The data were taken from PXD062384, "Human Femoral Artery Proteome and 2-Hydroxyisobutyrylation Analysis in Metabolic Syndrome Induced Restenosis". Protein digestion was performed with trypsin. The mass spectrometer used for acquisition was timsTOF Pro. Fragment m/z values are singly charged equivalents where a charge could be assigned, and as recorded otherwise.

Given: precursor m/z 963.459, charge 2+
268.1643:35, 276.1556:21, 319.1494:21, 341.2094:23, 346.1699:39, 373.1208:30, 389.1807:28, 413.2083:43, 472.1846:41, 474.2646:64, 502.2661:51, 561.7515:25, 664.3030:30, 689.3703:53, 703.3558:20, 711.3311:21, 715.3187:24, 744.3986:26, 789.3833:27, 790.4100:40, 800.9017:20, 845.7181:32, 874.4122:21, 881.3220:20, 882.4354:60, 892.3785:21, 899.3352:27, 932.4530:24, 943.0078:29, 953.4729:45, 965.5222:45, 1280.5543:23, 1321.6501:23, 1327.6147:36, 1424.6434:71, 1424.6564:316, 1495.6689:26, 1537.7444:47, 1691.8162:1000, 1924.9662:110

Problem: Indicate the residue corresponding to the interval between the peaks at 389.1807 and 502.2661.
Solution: They sit 113.0854 apart, and that matches leucine or isoleucine (L/I) (residue mass 113.0841).

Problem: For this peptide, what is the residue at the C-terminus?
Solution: K = lysine.

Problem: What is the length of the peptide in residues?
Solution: It has 16 residues.

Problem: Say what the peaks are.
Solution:
276.16,y2 +EK
413.21,y3 +H
689.37,y5 +YL
790.41,y6 +T
953.47,y7 +Y
1327.61,y10 +C(+57.02)DV
664.30,y10^2+
1424.66,y11 +P
1537.74,y12 +L
1691.82,y14 +PG
389.18,b4
502.27,b5 +L
789.38,y13-17^2+
1495.67,b13-18
268.16,int. PGL
373.12,int. PC(+57.02)D
472.18,int. PC(+57.02)DV

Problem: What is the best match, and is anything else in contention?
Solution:
  YAPGLPC(+57.02)DVYTYLHEK (confident)

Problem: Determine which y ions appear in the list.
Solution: y2, y3, y5, y6, y7, y10, y11, y12 and y14.

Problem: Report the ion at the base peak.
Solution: m/z 1691.8162 corresponds to y14, i.e. the last 14 residues (PGLPCDVYTYLHEK), charge 1+.

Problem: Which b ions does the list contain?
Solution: b4 and b5.

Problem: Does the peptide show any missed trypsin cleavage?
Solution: Count: 0.